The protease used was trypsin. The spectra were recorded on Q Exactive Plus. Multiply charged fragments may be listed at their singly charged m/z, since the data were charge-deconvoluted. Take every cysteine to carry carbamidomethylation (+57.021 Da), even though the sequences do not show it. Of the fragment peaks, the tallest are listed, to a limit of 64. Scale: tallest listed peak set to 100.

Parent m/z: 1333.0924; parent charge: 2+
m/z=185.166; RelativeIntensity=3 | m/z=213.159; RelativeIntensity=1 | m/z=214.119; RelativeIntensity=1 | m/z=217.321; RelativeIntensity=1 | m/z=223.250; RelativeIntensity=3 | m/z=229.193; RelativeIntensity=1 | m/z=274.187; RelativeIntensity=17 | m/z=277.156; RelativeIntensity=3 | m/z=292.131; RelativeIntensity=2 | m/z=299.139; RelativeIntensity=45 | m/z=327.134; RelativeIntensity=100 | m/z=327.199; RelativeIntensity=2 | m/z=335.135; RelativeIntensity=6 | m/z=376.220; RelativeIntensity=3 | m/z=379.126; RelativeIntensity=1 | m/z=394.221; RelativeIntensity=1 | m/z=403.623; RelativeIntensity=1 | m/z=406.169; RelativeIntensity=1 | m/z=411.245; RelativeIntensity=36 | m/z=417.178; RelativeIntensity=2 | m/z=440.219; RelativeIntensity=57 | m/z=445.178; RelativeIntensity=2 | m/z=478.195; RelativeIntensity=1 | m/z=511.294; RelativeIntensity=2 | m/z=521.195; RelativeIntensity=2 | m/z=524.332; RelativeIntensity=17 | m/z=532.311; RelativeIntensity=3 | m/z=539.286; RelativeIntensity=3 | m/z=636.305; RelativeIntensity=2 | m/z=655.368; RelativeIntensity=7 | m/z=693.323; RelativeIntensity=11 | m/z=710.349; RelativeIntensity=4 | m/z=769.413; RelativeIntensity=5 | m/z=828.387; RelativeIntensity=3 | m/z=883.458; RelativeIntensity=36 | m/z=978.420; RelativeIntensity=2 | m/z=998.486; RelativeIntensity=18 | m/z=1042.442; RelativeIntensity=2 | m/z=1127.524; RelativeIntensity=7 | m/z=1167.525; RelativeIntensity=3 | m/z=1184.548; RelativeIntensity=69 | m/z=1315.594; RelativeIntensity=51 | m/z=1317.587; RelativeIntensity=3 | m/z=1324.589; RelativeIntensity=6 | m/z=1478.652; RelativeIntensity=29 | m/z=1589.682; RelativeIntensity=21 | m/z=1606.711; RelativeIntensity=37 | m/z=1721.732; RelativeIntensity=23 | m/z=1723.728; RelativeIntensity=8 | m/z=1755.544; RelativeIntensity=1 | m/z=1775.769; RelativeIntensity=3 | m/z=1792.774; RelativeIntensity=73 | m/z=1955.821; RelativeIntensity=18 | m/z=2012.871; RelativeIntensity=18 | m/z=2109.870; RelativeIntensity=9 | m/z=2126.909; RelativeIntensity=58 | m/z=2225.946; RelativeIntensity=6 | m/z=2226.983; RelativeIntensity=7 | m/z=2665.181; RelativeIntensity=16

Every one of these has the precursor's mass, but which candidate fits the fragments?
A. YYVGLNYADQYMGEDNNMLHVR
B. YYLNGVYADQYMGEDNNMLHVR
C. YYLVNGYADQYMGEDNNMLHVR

Answer: C
Matched ions (b and y): 18 for A, 20 for B and 23 for C.

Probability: 99%
Fragment assignments: y2 274.187, y3 411.245, y4 524.332, y5 655.368, y6 769.413, y7 883.458, y8 998.486, y9 1127.524, y10 1184.548, y11 1315.594, y12 1478.652, y13 1606.711, y14 1721.732, y15 1792.774, y16 1955.821, y16(2+) 978.420, y17 2012.871, y18 2126.909, y19 2225.946, b2 327.134, b3 440.219, b4 539.286, b6 710.349, y3-NH3 394.221, y10-NH3 1167.525, y13-NH3 1589.682, y15-NH3 1775.769, y18-NH3 2109.870, b5-NH3 636.305, b6-NH3 693.323, b9-NH3 1042.442, a2 299.139, a4 511.294, p-NH3(2+) 1324.589, p 2665.181, LV-CO internal 185.166, LV internal 213.159, VN internal 214.119, YL internal 277.156, QY internal 292.131, NGY internal 335.135, YLV internal 376.220, NGYA internal 406.169, YADQ internal 478.195